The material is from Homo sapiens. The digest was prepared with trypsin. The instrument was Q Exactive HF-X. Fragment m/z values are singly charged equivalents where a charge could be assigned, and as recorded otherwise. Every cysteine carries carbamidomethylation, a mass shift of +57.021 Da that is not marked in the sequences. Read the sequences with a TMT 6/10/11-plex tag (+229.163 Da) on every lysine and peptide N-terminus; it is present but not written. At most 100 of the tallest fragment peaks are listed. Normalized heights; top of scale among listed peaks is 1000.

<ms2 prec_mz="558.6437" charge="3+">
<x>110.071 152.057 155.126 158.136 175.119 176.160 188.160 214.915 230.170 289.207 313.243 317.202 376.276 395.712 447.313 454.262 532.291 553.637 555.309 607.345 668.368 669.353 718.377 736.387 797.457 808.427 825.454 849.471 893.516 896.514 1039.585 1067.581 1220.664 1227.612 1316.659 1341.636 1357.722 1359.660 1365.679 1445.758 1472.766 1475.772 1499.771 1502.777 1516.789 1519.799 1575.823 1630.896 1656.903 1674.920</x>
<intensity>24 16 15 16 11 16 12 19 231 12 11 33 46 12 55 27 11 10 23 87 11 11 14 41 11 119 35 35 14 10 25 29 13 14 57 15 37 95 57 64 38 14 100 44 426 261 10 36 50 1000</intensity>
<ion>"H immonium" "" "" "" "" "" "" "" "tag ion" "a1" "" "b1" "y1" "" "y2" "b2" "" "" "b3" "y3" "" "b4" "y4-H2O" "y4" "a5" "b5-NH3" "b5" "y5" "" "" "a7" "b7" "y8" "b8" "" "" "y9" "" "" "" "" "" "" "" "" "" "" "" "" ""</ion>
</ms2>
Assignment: SHTNRLECAK
Certainty: confident
Other contenders: nothing close
Mods: only the fixed ones
Theoretical neutral mass: 1672.9085 Da
Explained intensity: 27%
Bonds covered: 9 of 9
Species: Homo sapiens